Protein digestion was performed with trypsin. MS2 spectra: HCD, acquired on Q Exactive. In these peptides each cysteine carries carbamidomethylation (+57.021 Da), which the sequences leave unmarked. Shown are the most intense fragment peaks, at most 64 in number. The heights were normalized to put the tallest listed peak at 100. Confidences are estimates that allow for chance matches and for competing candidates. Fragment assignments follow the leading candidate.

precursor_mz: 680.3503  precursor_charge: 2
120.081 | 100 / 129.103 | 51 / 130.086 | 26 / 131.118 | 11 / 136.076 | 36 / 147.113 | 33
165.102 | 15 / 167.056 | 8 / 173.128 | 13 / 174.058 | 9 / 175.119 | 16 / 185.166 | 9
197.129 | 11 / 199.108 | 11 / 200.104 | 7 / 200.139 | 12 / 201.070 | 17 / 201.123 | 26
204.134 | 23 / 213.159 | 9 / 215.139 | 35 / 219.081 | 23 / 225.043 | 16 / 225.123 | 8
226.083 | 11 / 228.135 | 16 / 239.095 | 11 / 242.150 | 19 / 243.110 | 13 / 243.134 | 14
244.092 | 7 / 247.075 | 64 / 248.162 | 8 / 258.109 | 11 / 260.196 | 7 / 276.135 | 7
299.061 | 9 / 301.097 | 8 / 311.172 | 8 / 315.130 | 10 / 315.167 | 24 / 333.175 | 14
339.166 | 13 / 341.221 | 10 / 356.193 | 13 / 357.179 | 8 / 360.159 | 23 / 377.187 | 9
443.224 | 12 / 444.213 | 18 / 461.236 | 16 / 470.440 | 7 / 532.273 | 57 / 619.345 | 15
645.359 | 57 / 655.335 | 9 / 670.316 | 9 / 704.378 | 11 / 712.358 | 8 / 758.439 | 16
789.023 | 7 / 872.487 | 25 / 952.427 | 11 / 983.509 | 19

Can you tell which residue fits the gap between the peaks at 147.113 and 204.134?
The gap amounts to 57.021; the matching residue is glycine (G) at residue mass 57.021.

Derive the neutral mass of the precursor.
The neutral mass is 1358.686 Da, from (m/z − 1.00728) × 2.

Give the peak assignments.
129.103 is y1-H2O, 130.086 is y1-NH3, 147.113 is y1, 204.134 is y2, 219.081 is a2, 247.075 is b2, 315.130 is int QEG, 315.167 is y3-H2O, 333.175 is y3, 341.221 is int NIL, 356.193 is int LQN, 357.179 is int DLQ, 360.159 is b3, 443.224 is y4-H2O, 444.213 is y4-NH3, 461.236 is y4, 532.273 is y5, 645.359 is y6, 758.439 is y7, 872.487 is y8, 983.509 is y9-NH3

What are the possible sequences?
MDLQNILAQEGK
Chance of being right: 99%
Other contenders: none in contention

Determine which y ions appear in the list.
y1, y2, y3, y4, y5, y6, y7 and y8.

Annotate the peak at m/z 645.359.
Identity of m/z 645.359: y6 - the last 6 residues (LAQEGK), charge 1+.

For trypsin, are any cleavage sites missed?
No missed sites.